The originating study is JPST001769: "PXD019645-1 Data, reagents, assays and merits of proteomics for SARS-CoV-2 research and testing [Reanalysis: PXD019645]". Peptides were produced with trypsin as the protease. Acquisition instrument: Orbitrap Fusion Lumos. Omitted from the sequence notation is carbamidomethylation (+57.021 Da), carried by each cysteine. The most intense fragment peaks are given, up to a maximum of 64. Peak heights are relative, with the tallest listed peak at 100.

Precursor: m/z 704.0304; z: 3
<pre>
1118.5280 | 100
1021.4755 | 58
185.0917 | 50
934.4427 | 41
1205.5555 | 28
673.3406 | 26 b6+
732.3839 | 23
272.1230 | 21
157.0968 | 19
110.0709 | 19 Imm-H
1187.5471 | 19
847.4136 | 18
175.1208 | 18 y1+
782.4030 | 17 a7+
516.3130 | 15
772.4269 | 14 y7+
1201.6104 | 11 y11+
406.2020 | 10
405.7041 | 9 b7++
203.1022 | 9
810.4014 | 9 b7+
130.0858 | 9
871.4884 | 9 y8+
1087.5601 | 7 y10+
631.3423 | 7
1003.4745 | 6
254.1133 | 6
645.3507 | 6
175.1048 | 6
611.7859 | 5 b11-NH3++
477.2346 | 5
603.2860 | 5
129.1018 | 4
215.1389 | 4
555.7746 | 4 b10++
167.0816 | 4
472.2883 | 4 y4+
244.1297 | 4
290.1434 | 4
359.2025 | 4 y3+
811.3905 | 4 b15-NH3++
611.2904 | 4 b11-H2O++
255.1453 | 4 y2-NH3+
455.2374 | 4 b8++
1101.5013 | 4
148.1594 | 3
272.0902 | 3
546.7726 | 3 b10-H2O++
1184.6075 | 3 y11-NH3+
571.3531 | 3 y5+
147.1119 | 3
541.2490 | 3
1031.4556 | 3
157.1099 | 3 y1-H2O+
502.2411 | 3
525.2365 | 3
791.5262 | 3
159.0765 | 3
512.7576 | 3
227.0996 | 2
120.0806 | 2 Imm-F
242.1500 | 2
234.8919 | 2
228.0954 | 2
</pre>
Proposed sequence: RPGQSFHVNSEVNSVLSPR
Probability: 0.99
Elemental formula: C90H144N30O29
Calculated mass: 2109.0715 Da
Error: -1.0 ppm
Backbone bonds with an ion: 11 of 18
Measured neutral mass: 2109.069 Da
Stretches of unproven order: R1-F6, N13-S14, S17-P18